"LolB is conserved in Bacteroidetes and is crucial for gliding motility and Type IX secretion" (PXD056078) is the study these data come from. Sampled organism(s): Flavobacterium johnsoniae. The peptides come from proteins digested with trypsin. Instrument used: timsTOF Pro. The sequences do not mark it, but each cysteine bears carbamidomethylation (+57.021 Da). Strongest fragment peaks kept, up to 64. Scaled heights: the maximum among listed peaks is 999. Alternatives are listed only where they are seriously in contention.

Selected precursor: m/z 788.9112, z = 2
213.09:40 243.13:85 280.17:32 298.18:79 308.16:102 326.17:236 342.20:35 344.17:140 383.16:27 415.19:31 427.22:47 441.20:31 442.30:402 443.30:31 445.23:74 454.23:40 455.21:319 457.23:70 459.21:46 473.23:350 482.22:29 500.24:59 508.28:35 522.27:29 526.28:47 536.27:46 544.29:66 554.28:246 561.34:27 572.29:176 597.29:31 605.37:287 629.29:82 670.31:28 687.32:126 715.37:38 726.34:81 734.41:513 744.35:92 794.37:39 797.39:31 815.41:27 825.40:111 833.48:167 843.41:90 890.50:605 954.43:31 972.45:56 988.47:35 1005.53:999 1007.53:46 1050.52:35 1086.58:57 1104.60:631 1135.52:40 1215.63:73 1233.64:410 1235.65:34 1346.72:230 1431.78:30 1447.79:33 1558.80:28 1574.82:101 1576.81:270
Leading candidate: ETIEVDGVEYPVVK [near certain]
Mods: none | Error: +2.9 ppm | Matched intensity: 82% | Bonds covered: 9 of 13 | Neutral mass: 1575.808 Da | Residues the ladder does not order: E1-T2, P11-K14
Annotated peaks:
b(2)-H2O 213.09
internal-IE 243.13
b(3)-H2O 326.17
y(4) 442.30
a(4) 445.23
b(4)-H2O 455.21
internal-IEVD 457.23
b(4) 473.23
a(5) 544.29
b(5)-H2O 554.28
b(5) 572.29
y(5) 605.37
b(6) 687.32
b(7)-H2O 726.34
y(6) 734.41
b(7) 744.35
a(8) 815.41
b(8)-H2O 825.40
y(7) 833.48
b(8) 843.41
y(8) 890.50
b(9) 972.45
y(9) 1005.53
y(10)-H2O 1086.58
y(10) 1104.60
b(10) 1135.52
y(11)-H2O 1215.63
y(11) 1233.64
y(12) 1346.72
p 1576.81